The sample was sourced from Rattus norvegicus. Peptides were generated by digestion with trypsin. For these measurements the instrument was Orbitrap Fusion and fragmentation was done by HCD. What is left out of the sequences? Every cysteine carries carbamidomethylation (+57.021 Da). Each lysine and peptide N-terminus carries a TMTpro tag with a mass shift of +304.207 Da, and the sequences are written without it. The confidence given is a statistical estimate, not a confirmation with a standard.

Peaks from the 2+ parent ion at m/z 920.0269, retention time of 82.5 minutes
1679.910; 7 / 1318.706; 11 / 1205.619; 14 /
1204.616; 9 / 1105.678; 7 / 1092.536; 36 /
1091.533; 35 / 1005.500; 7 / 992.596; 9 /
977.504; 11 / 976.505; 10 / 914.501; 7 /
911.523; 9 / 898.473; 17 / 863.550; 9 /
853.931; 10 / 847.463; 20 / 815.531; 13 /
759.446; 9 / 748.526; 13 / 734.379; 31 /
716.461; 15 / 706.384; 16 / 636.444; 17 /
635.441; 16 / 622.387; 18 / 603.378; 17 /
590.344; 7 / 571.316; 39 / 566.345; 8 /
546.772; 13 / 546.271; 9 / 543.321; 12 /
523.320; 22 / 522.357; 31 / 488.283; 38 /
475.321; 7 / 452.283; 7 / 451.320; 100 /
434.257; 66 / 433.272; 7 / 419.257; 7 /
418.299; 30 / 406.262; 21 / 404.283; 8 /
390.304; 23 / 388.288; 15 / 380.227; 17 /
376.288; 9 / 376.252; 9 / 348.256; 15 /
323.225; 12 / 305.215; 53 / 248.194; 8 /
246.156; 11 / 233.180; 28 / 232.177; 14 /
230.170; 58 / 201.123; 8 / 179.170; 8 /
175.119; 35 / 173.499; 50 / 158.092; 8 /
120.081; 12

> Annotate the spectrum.
451.32 (y1), 522.36 (y2), 635.44 (y3), 748.53 (y4), 863.55 (y5), 992.60 (y6), 1105.68 (y7), 434.26 (b1), 571.32 (b2), 734.38 (b3), 847.46 (b4), 976.51 (b5), 1091.53 (b6), 546.27 (b6²⁺), 1204.62 (b7), 488.28 (y6-NH3²⁺), 406.26 (a1), 543.32 (a2), 706.38 (a3), 911.52 (prec-NH3²⁺), 305.22 (tag ion), 977.50 (b5+i), 1092.54 (b6+i), 1205.62 (b7+i)

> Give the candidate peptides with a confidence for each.
EHYLEDILAK
Certainty: very strong

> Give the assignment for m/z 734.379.
At m/z 734.379: b3, corresponding to the first 3 residues (EHY), charge 1+.

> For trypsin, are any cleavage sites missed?
Zero.

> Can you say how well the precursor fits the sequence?
Calculated m/z 920.0290 implies an error of -2.3 ppm.

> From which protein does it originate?
ATP-dependent RNA helicase DHX30 (Dhx30, Q5BJS0), residues 620 to 629.